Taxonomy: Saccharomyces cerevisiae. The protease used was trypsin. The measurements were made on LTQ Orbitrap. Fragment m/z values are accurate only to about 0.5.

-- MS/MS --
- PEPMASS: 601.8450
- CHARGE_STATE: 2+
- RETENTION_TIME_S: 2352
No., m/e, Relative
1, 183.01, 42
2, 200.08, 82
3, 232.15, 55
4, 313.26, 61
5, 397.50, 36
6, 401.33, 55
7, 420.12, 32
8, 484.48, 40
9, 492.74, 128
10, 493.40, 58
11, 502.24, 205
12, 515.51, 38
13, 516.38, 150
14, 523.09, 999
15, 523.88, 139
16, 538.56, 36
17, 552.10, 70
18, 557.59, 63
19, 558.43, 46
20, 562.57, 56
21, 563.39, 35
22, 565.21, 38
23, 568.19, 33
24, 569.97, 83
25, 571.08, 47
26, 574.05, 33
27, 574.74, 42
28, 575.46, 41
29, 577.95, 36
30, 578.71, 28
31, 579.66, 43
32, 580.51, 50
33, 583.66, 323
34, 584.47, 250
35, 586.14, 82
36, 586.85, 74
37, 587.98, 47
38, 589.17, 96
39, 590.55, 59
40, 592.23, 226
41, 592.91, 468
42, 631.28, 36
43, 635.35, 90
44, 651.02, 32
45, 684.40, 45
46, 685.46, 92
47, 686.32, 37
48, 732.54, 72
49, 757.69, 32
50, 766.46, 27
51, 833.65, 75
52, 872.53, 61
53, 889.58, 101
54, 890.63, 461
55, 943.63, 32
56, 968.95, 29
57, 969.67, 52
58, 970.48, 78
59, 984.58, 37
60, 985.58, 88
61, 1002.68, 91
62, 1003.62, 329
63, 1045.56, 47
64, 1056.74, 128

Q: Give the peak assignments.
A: 516.38 = y4, 732.54 = y6 +TD, 833.65 = y7 +T, 890.63 = y8 +G, 1003.62 = y9 +I, 502.24 = y9²⁺, 200.08 = b2 +AQ, 313.26 = b3 +I, 872.53 = y8-H2O, 985.58 = y9-H2O, 183.01 = b2-NH3, 592.91 = parent-H2O²⁺

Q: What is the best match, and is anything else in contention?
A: AQIGTTDLHIK[Label:13C(6)]
Conf.: almost certain, 99%

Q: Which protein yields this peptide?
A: Serine palmitoyltransferase 2 (LCB2, P40970), residues 195 to 205.

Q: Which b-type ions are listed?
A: b2 and b3.

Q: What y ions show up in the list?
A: y4, y6, y7, y8 and y9.

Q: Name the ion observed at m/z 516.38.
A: The ion y4 gives the peak at m/z 516.38; it corresponds to the last 4 residues (LHIK), charge 1+.